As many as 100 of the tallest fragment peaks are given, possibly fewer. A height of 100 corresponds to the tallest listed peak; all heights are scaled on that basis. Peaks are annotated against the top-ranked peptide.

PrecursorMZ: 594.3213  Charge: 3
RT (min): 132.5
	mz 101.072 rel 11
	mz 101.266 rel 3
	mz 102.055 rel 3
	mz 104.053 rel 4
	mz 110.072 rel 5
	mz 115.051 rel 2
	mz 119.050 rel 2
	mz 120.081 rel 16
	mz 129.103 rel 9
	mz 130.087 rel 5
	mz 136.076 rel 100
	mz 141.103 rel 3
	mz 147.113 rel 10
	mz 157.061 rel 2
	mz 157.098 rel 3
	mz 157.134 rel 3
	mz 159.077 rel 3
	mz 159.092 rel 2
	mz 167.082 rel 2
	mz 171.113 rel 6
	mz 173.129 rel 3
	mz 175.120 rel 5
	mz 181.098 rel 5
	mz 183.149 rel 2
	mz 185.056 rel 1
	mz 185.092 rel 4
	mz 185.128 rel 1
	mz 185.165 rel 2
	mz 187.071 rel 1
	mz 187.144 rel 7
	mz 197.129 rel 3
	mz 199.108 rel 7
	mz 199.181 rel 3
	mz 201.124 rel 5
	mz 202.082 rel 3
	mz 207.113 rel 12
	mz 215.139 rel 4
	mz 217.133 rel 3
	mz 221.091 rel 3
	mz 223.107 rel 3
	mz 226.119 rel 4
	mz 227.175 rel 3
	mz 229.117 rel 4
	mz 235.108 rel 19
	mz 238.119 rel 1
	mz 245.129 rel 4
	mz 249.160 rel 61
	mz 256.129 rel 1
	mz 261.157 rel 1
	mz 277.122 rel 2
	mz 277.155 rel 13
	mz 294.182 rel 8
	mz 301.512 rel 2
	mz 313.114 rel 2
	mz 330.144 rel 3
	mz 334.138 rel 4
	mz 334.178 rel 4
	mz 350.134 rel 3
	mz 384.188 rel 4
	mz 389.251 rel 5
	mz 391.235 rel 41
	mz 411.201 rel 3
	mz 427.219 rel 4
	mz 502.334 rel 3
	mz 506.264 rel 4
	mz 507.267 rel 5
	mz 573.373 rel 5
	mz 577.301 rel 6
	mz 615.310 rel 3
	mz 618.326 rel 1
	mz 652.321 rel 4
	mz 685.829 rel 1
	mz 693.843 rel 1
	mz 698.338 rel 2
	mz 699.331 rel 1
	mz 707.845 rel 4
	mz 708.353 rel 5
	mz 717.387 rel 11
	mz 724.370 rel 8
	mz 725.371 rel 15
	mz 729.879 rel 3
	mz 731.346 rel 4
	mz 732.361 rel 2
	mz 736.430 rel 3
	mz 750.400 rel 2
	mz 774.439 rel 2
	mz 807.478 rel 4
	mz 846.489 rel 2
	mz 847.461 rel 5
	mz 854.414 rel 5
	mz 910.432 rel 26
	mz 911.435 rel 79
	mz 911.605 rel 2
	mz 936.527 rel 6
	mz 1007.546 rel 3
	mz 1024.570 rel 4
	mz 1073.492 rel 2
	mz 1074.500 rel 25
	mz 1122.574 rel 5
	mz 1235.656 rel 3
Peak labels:
102.06 → imm(E)
129.10 → y_1-H2O
130.09 → y_1-NH3
136.08 → imm(Y)
147.11 → y_1
207.11 → a_2
235.11 → b_2
389.25 → y_3
427.22 → internal PTID
502.33 → y_4
573.37 → y_5
618.33 → y_11²⁺
717.39 → y_13²⁺
736.43 → y_6
807.48 → y_7
936.53 → y_8
1007.55 → y_9
1122.57 → y_10
1235.66 → y_11
Suggested sequence: YAIPTIDAEAYAIGK[+57.0215]K
ID confidence: more likely than not
Observed mass: 1779.942 Da

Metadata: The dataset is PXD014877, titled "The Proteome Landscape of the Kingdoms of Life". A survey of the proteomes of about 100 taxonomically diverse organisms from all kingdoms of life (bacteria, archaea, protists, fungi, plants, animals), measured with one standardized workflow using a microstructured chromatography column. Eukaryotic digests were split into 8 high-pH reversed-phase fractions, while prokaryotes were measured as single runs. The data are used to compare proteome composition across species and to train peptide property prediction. The sample: organism: Gallus gallus; fraction: high-pH fraction 7. The sample was digested using trypsin. Spectra from Q Exactive, fragmentation method HCD.